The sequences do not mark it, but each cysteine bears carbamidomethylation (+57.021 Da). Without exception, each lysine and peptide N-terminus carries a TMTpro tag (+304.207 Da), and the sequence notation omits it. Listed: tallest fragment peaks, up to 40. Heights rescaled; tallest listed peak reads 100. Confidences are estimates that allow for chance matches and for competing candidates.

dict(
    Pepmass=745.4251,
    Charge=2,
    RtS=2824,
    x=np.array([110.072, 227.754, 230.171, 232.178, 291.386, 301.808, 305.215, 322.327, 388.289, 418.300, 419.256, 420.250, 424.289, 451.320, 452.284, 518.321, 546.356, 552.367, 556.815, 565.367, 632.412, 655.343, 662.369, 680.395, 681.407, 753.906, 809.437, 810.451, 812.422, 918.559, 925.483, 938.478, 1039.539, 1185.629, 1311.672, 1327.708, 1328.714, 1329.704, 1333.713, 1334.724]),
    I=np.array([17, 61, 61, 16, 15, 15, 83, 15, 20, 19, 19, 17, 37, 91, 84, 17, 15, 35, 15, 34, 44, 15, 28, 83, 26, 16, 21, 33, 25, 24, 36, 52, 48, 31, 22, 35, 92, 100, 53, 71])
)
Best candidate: FIDEETK [99%]
Mods: only the fixed ones
Backbone bonds with an ion: 6 of 6
Residues whose order the peaks leave open: none
Assignments: 305.215 tag ion; 424.289 a1; 451.320 y1; 452.284 b1; 552.367 y2; 565.367 b2; 680.395 b3; 681.407 y3; 809.437 b4; 810.451 y4; 925.483 y5; 938.478 b5; 1039.539 b6

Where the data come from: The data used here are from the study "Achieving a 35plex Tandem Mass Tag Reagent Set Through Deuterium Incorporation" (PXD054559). Sampled organism(s): Homo sapiens. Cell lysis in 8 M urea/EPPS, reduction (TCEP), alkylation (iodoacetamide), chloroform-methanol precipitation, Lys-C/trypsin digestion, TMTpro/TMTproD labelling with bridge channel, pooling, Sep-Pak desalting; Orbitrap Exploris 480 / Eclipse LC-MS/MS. Conditions of this sample: material: cells. Digested with trypsin. Tandem mass spectra were obtained by HCD.